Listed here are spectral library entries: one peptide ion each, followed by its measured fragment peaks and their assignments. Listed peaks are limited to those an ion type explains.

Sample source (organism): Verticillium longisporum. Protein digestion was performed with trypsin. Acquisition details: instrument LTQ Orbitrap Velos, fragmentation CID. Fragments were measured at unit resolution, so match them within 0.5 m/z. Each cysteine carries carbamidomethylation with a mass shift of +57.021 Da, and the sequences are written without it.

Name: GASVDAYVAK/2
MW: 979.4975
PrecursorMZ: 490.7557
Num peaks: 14
218.14 3 y2
297.11 12 b4-H2O
315.19 4 b4
417.71 14 y8-H2O++
426.73 10 y8++
473.17 5 a6
480.49 4 y4
481.76 100 precursor-H2O++
666.30 41 y6
745.47 3 b8-H2O
763.39 2 b8
765.39 5 y7
834.39 3 b9
852.51 6 y8
Estimated confidence: 99%

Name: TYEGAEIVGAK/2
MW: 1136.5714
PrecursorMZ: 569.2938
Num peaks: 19
237.09 37 a2
265.08 29 b2
275.28 6 y3
374.29 6 y4
394.24 9 b3
437.35 3 y9++
487.50 4 y5
504.34 4 b5-H2O
518.98 8 y10++
522.11 2 b5
616.42 10 y6
651.16 2 b6
687.50 6 y7
744.41 43 y8
764.31 3 b7
845.41 3 b8-H2O
855.62 5 y9-H2O
863.37 6 b8
873.49 100 y9
Estimated confidence: 99%

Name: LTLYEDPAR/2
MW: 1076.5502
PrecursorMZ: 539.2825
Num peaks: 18
187.07 5 a2
197.17 4 b2-H2O
215.26 12 b2
310.25 14 b3-H2O
343.35 21 y3
432.29 27 y7++
458.41 31 y4
463.40 7 a4
482.77 6 y8++
491.22 15 b4
530.12 93 precursor-H2O++
587.44 62 y5
620.27 9 b5
735.34 13 b6
750.33 84 y6
751.16 3 y6 M+1
863.47 100 y7
964.56 6 y8
Estimated confidence: 99%